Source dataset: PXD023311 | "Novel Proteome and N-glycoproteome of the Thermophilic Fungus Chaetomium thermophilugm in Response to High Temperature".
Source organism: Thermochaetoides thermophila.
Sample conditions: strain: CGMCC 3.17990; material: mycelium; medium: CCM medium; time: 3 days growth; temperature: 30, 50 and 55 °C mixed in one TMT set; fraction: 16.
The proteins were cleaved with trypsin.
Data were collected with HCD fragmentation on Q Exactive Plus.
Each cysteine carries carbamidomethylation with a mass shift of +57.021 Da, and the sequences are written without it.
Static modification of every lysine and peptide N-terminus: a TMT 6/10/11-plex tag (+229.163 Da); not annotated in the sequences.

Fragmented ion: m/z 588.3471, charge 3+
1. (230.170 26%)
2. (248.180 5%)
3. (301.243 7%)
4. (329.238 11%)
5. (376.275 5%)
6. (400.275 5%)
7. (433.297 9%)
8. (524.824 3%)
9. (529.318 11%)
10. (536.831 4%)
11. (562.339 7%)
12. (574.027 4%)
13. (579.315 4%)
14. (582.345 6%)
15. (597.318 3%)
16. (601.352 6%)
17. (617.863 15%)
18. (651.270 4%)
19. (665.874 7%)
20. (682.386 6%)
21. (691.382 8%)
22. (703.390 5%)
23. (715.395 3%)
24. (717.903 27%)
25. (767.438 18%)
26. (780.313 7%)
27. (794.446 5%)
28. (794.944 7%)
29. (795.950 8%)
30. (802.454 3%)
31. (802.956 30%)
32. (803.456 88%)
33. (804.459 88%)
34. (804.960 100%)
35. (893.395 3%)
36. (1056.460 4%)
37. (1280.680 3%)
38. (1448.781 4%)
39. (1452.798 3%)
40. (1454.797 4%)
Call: VAEWKEEGK
Match confidence: 99%
PTMs: only the fixed ones; Calculated monoisotopic mass: 1762.0234 Da; Matched intensity: 29%; Neutral mass: 1762.019 Da
Explained peaks:
m/z 376.275: y1
m/z 433.297: y2
m/z 562.339: y3
m/z 691.382: y4
m/z 524.824: y5^2
m/z 617.863: y6^2
m/z 682.386: y7^2
m/z 717.903: y8^2
m/z 329.238: b1
m/z 400.275: b2
m/z 529.318: b3
m/z 715.395: b4
m/z 536.831: b5^2
m/z 601.352: b6^2
m/z 665.874: b7^2
m/z 301.243: a1
m/z 582.345: precursor-H2O^3
m/z 230.170: cleaved tag
Probably co-isolated: EHTIYIEMACNR (3+), giving b3 597.318, y5 651.270, y6 780.313, y7 893.395, y8 1056.460